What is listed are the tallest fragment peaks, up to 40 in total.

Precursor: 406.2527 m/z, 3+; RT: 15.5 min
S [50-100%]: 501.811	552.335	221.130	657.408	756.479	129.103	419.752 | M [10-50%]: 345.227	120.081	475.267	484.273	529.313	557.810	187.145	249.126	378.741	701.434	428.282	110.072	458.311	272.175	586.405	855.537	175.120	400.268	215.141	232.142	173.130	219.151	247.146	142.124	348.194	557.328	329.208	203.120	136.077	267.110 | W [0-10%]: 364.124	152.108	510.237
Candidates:
1. LTFVVKEKPR	99%
Modified residues: none; Monoisotopic mass: 1215.7339 Da; Backbone bonds with an ion: 9 of 9; Order taken from the database: none
Explained peaks: 120.081 immonium F, 175.120 y1, 187.145 a2, 215.141 b2, 219.151 int(FV-CO), 247.146 int(FV), 272.175 y2, 329.208 y5 2+, 348.194 int(TFV), 378.741 y6 2+, 400.268 y3, 428.282 y7 2+, 501.811 y8 2+, 529.313 y4, 552.335 y9 2+, 657.408 y5, 756.479 y6, 855.537 y7
Another precursor seems to contribute: TFEHDKILGR, 3+, precursor 405.89. Ions: 232.142 y2, 249.126 b2, 345.227 y3, 458.311 y4, 586.405 y5, 701.434 y6

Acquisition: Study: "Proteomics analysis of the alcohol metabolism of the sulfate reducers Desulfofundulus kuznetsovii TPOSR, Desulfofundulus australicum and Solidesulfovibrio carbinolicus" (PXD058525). Experimental condition: material: cells; genotype: wild type; treatment: electron donor: methanol; dose: 20 mM; medium: sulfate basal medium with cobalt and vitamin B12; time: mid-exponential phase. Protease: trypsin. The spectra come from Orbitrap Exploris 480, and fragmentation was by HCD.